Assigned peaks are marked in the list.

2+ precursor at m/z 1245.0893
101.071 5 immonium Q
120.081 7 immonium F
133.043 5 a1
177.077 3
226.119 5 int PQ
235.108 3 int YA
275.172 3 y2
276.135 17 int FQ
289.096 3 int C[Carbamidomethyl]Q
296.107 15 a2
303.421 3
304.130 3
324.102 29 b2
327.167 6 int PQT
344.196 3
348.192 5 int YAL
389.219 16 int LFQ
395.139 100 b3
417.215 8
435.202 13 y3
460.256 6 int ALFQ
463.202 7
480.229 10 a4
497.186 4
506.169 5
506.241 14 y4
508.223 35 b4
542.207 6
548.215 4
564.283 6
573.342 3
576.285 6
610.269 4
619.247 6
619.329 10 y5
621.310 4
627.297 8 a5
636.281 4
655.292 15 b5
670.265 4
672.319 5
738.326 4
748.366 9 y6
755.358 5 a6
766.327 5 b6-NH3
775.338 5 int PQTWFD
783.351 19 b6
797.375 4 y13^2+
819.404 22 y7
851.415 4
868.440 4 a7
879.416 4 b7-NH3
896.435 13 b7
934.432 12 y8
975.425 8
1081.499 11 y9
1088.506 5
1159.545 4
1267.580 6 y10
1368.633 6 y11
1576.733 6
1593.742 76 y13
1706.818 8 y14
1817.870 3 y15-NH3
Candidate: C[Carbamidomethyl]YALFQIPQTWFDAELAC[Carbamidomethyl]QK
Match confidence: 0.99
Elemental formula: C114H165N27O32S2
Calculated mass: 2488.1555 Da
Bond coverage: 16 of 19
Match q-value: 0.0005
Residues the ladder does not order: C1-Y2, P8-Q9, Q19-K20

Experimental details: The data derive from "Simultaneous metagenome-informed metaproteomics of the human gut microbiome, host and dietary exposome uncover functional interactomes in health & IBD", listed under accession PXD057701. Species listed for the study: Homo sapiens and Mus musculus. Cleavage enzyme: trypsin. The fragments were produced by HCD.